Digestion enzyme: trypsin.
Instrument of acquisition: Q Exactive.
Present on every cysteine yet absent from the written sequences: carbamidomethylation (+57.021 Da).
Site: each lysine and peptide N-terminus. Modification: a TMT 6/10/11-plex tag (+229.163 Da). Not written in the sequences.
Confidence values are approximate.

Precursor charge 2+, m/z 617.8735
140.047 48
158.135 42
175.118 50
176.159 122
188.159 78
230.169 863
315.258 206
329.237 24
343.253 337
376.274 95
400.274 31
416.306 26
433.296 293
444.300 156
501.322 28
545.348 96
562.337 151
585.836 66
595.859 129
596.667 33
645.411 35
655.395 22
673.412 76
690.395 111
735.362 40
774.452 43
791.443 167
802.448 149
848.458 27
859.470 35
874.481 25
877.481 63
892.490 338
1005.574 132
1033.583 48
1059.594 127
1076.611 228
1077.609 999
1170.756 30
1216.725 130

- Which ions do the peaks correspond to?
  230.17,intact tag
892.49,y6
343.25,b1
433.30,y2
315.26,a1
791.44,y5
444.30,b2
562.34,y3
802.45,b5
690.40,y4
545.35,b3
376.27,y1
774.45,a5
859.47,b6
416.31,a2
874.48,y6-H2O
655.40,b4-H2O

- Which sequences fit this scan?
  LTTQEGK
P(correct): 99%
Alternatives: n/a

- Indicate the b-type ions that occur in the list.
  b1, b2, b3, b5 and b6.

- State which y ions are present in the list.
  y1, y2, y3, y4, y5 and y6.

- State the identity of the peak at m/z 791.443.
  m/z 791.443 represents y5, namely the last 5 residues (TQEGK), charge 1+.

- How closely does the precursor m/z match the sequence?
  Compared with the calculated m/z (617.8740), the error amounts to -0.8 ppm.